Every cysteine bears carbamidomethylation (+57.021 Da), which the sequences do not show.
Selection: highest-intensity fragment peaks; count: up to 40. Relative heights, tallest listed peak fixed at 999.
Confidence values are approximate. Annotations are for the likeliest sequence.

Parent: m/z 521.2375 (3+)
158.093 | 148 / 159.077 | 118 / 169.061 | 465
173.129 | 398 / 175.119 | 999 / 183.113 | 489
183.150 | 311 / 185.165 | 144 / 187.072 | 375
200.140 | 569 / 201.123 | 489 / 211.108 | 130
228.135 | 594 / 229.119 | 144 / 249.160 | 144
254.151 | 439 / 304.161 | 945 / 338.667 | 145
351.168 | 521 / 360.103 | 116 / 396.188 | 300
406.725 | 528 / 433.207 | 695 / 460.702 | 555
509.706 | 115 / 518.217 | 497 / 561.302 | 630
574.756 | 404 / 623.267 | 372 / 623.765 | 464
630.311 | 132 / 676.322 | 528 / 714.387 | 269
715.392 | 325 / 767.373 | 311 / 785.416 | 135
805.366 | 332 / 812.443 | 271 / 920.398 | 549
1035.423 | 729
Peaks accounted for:
y1 175.119
y2 304.161
y8 1035.423
y3 433.207
y4 561.302
int(LN) 228.135
int(LN-28) 200.140
y7(2+) 460.702
y7 920.398
y5 676.322
y8(2+) 518.217
int(LD-28) 201.123
b2-18 169.061
y10-17(2+) 13C 623.765
y9(2+) 574.756
b2 187.072
y10-17(2+) 623.267
y6 805.366
b4-18 396.188
y1-17 158.093
y5(2+) 338.667
int(LD) 229.119
a2 159.077
int(DDE) 360.103
y8-17(2+) 509.706
Call: EGLNLDDEDKEER
Chance of being right: 0.99
Chemical formula: C62H100N18O29; Theoretical neutral mass: 1560.6904 Da; Mass error: +0.2 ppm; Share of listed intensity explained: 71%; Bonds covered: 10 of 12; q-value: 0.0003; Protein: Heat shock protein (THAPSDRAFT_268500, B8BY36); Protein positions: 577-589; Measured neutral mass: 1560.691 Da; Residues whose order the peaks leave open: E1-G2, L3-N4

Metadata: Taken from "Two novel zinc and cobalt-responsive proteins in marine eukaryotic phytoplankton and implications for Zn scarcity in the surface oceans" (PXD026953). The study asks how marine diatoms respond at the proteome level to scarce zinc and cobalt, and identifies two Zn/Co responsive proteins (ZCRP-A and ZCRP-B). In this dataset, Thalassiosira pseudonana cultures grown with added zinc (no cobalt) or with a range of added cobalt (no zinc) were analysed by label-free global proteomics. Log-phase biomass pooled from duplicate cultures; SDS/HEPES lysis, DTT/iodoacetamide, magnetic bead (SP3-like) cleanup, overnight trypsin digestion; reverse-phase LC-MS/MS on a Q Exactive, technical triplicate injections, spectral counting. The protease used was trypsin. Instrument = Q Exactive.